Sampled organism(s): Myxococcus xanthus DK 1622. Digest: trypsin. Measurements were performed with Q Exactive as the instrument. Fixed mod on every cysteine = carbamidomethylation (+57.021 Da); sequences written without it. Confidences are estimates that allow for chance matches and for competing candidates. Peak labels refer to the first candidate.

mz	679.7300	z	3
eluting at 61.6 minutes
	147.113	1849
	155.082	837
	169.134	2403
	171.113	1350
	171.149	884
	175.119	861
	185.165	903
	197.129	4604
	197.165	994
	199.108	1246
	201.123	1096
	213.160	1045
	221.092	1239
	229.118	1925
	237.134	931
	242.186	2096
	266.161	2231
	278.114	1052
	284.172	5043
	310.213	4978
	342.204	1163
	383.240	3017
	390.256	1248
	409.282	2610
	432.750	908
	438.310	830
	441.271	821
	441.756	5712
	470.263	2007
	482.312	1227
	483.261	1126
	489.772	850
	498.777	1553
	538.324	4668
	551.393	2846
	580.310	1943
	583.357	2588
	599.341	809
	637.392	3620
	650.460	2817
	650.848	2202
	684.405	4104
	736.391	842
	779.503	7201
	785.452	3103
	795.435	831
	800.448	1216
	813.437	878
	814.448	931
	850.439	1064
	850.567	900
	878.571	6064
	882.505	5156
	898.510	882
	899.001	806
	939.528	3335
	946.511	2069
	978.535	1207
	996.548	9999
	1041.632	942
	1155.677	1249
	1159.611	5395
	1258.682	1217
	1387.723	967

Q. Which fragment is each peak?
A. 147.11 (y1+ +K) | 284.17 (y2+ +H) | 383.24 (y3+ +V) | 482.31 (y4+ +V) | 583.36 (y5+ +T) | 684.41 (y6+ +T) | 785.45 (y7+ +T) | 882.51 (y8+ +P) | 441.76 (y8++) | 939.53 (y9+ +G) | 470.26 (y9++) | 996.55 (y10+ +G) | 498.78 (y10++) | 1159.61 (y11+ +Y) | 580.31 (y11++) | 1258.68 (y12+ +V) | 1387.72 (y13+ +E) | 800.45 (y15++ +IV) | 898.51 (y17++ +PV) | 599.34 (y17+++) | 242.19 (b2+ +KL) | 438.31 (b4+ +PV) | 551.39 (b5+ +I) | 650.46 (b6+ +V) | 779.50 (b7+ +E) | 390.26 (b7++) | 878.57 (b8+ +V) | 1041.63 (b9+ +Y) | 1155.68 (b11+ +GG) | 266.16 (y2-H2O+) | 432.75 (y8-H2O++) | 978.54 (y10-H2O+) | 489.77 (y10-H2O++) | 155.08 (internal-GP) | 169.13 (internal-PV-CO) | 171.11 (internal-PT-CO) | 185.17 (internal-VI-CO) | 197.13 (internal-PV) | 199.11 (internal-PT) | 201.12 (internal-TV) | 213.16 (internal-VI) | 221.09 (internal-YG) | 229.12 (internal-VE) | 237.13 (internal-VH) | 278.11 (internal-YGG) | 310.21 (internal-LPV) | 342.20 (internal-IVE) | 409.28 (internal-PVIV) | 441.27 (internal-VIVE) | 538.32 (internal-PVIVE) | 637.39 (internal-PVIVEV)

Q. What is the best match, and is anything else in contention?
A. KLPVIVEVYGGPTTTVVHK - 0.99